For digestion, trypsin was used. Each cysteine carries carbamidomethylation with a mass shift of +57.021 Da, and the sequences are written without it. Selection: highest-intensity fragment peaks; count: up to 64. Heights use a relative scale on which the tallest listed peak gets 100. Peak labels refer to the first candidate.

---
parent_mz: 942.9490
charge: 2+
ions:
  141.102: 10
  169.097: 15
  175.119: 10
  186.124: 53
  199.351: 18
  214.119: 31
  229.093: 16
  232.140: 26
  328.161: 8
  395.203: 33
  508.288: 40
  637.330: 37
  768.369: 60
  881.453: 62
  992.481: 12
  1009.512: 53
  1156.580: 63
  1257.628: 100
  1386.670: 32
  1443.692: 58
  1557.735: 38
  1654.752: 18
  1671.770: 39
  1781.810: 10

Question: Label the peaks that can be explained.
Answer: y10 = 1257.628, y9 = 1156.580, y7 = 881.453, y6 = 768.369, y12 = 1443.692, y8 = 1009.512, a2 = 186.124, y4 = 508.288, y14 = 1671.770, y13 = 1557.735, y5 = 637.330, y3 = 395.203, y11 = 1386.670, b2 = 214.119, y2 = 232.140, y14-NH3 = 1654.752, int NN = 229.093, y8-NH3 = 992.481, y1 = 175.119, b3 = 328.161

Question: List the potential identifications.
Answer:
* NVNNGETFQLMELYGR	99%

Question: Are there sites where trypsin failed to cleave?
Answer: No missed cleavages.

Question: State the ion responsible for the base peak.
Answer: The signal at m/z 1257.628 is annotated y10: the last 10 residues (TFQLMELYGR), charge 1+.